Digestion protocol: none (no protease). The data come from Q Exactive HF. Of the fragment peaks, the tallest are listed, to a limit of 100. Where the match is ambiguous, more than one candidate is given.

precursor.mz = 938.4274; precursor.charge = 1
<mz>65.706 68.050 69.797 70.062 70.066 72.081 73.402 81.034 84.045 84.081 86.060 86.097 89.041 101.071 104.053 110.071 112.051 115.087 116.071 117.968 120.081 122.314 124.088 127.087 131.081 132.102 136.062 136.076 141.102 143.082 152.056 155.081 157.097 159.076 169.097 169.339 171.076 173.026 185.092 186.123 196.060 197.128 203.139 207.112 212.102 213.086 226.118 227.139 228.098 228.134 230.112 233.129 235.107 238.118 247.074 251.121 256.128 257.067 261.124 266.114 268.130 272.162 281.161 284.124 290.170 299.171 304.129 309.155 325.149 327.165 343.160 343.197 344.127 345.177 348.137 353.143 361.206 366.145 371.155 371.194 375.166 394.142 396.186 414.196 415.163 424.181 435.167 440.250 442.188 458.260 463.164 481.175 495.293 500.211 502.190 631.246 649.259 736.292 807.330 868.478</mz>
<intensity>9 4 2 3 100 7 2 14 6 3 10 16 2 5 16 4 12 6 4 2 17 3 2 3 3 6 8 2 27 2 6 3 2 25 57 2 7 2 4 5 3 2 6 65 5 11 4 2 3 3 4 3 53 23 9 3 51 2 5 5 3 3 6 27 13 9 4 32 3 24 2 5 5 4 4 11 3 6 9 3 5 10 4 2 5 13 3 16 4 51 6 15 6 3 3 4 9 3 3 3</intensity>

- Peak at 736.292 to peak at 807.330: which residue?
  Subtraction gives 71.038, which matches the residue mass of alanine (A) (71.037).

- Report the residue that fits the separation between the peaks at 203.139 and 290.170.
  For a gap of 87.031, the match is serine (S), with residue mass 87.032.

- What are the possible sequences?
  SFMDPASAL
Confidence: secure
Next best: none

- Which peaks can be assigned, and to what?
  70.066 [immonium P]; 207.112 [a2]; 169.097 [int(PA)]; 235.107 [b2]; 458.260 [y5]; 256.128 [int(PAS)]; 284.124 [int(DPA)]; 141.102 [int(PA-CO)]; 159.076 [int(AS)]; 327.165 [int(PASA)]; 238.118 [int(PAS-H2O)]; 120.081 [immonium F]; 104.053 [immonium M]; 86.097 [immonium L/I]; 440.250 [y5-H2O]; 481.175 [b4]; 290.170 [y3]; 213.086 [int(DP)]; 394.142 [int(FMD)]; 649.259 [b6]; 371.155 [int(DPAS)]; 247.074 [int(MD)]; 463.164 [b4-H2O]; 203.139 [y2]; 366.145 [b3]; 132.102 [y1]; 212.102 [int(ASA-H2O)]; 344.127 [int(MDP)]; 415.163 [int(MDPA)]; 343.197 [y4-H2O]; 631.246 [b6-H2O]; 185.092 [int(DP-CO)]; 230.112 [int(ASA)]; 736.292 [b7]; 807.330 [b8]; 131.081 [int(AS-CO)]; 272.162 [y3-H2O]; 361.206 [y4]

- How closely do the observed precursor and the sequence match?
  Since the calculated m/z is 938.4288, the error works out to -1.5 ppm.

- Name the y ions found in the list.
  y1, y2, y3, y4 and y5.

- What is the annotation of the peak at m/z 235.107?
  That peak, m/z 235.107, is b2: the first 2 residues (SF), charge 1+.